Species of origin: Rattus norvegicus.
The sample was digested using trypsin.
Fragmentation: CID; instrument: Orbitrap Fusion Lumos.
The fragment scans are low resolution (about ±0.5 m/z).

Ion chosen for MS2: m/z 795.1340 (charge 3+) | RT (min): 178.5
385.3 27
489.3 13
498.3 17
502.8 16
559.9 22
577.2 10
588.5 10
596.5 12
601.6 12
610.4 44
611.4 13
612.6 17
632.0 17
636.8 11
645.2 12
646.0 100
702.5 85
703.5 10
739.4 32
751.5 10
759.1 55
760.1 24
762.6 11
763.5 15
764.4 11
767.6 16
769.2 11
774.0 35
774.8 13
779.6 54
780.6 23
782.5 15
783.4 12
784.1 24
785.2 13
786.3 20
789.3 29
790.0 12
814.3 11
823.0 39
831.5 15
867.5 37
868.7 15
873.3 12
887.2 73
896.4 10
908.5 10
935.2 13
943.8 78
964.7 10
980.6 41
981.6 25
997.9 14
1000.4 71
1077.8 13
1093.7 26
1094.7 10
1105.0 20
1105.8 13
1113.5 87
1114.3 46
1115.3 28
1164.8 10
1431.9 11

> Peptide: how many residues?
It has 16 residues.

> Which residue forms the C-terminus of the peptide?
R = arginine.

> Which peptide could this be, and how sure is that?
[+229.1629]-C[+57.0215]K[+229.1629]QENTAILQQLLPLR, firm

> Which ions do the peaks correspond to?
646.0 b7^2, 702.5 b8^2, 943.8 b12^2, 887.2 b11^2, 1000.4 b13^2, 759.1 b9^2, 610.4 b6^2, 980.6 y8, 823.0 b10^2, 867.5 y7, 739.4 y6, 789.3 parent-H2O^3, 385.3 y3, 1093.7 y9, 981.6 y8 isotope, 559.9 b5^2, 498.3 y4, 502.8 b4^2, 868.7 y7 isotope, 997.9 y15^2, 611.4 y5, 1094.7 y9 isotope, 1164.8 y10

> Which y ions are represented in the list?
y3, y4, y5, y6, y7, y8, y9, y10 and y15.

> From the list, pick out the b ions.
b4, b5, b6, b7, b8, b9, b10, b11, b12 and b13.

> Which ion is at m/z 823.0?
The peak at m/z 823.0 belongs to b10^2, i.e. the first 10 residues (CKQENTAILQ), charge 2+.